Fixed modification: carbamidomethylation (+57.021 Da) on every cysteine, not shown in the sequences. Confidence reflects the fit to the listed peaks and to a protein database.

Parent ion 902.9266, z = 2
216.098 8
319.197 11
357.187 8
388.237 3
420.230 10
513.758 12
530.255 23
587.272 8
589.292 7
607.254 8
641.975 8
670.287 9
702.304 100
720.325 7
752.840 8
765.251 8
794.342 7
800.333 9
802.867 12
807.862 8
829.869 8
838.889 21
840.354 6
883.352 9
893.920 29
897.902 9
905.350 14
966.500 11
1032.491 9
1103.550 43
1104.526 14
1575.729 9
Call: KTANDGDHGSEFLNTAK (prob. 99%)
Modified residues: none
Molecular formula: C75H117N23O29
Calculated mass: 1803.8388 Da
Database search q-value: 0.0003
Order not fixed by the main ion series: N4-D5, G9-N14
Peaks accounted for: 216.098 -> int. NT, 319.197 -> y3, 530.255 -> b5, 587.272 -> b6, 702.304 -> b7, 752.840 -> y14^2, 794.342 -> b15^2, 829.869 -> b16^2, 838.889 -> y16^2, 893.920 -> p-H2O^2, 966.500 -> y9, 1103.550 -> y10, 1575.729 -> y15

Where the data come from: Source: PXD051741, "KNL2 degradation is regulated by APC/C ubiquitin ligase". Sample organism: Arabidopsis thaliana. Conditions of this sample: extract: IgG bead affinity purification, in-gel tryptic digest. Proteins were cut into peptides with trypsin. Spectrometer: maXis.